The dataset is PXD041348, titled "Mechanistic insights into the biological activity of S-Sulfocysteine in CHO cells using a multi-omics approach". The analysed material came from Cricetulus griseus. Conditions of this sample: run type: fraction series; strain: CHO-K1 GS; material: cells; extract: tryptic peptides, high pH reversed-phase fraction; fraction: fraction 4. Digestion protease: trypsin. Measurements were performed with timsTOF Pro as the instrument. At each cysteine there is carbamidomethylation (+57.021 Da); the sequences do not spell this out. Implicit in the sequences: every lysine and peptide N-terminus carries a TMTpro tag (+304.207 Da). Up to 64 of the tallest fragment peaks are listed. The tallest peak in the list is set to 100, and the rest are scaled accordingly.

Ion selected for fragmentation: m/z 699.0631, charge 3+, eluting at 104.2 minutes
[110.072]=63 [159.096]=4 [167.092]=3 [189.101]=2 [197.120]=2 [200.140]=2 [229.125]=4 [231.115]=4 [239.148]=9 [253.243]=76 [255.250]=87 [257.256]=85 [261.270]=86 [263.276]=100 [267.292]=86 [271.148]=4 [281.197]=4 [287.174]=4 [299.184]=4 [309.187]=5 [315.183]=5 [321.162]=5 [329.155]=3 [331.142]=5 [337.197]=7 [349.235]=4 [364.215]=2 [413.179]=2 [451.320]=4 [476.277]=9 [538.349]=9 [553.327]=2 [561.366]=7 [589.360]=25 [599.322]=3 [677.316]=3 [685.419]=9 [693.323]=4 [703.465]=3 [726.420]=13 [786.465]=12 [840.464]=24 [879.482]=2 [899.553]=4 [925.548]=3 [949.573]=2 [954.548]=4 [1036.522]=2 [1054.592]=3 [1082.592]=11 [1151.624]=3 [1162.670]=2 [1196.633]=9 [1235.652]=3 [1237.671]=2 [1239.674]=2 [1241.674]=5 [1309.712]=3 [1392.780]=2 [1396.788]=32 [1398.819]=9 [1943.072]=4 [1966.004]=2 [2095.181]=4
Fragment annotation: 451.320 y1+ +K | 538.349 y2+ +S | 685.419 y3+ +F | 786.465 y4+ +T | 899.553 y5+ +I | 476.277 b2+ +NG | 589.360 b3+ +I | 726.420 b4+ +H | 840.464 b5+ +N | 1082.592 b7+ +LE | 1196.633 b8+ +N | 1309.712 b9+ +I | 561.366 a3+ | 1054.592 a7+ | 2095.181 precursor+ | 110.072 imm(H)
Top candidate: NGIHNLENITFSK (prob. 0.99)
Molecular formula: C81[13C]14H153N21[15N]4O27
Intensity explained: 23%
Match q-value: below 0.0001
From protein: Proteasome subunit beta (Psmb2, G3H9V0)
Residues: 186-198
Taxon: Cricetulus griseus
Residues the ladder does not order: N1-G2, L6-E7